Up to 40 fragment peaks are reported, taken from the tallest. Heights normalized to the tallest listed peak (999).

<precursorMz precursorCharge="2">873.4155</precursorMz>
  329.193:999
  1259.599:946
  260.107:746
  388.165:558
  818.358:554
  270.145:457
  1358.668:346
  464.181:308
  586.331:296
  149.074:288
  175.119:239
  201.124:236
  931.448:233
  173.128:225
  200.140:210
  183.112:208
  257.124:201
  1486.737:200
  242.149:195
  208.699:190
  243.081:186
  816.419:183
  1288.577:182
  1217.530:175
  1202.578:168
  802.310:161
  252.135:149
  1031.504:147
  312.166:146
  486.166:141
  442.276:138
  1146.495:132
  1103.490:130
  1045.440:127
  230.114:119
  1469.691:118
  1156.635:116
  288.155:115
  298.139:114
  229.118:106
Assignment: MQQVGGNSQTEGSLPGR [0.99]
Mods: none; Calculated monoisotopic mass: 1744.8162 Da; Mass error: +0.1 ppm; Intensity explained: 63%; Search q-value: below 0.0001
Peak labels:
ion	m/z
y(3)	329.193
y(13)	1259.599
b(2)	260.107
b(3)	388.165
y(14)	1358.668
y(6)	586.331
y(1)	175.119
int SL	201.124
int SL-CO	173.128
int SL-H2O	183.112
int QQ	257.124
y(15)	1486.737
b(2)-NH3	243.081
y(8)	816.419
b(12)	1217.530
y(12)	1202.578
y(10)	1031.504
y(3)-NH3	312.166
y(4)	442.276
int QT	230.114
y(15)-NH3	1469.691

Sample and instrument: The sample analysed here came from Felis catus. The sample: material: brain tissue; health: healthy. Protease: trypsin. Fragmentation: HCD; instrument: Q Exactive HF.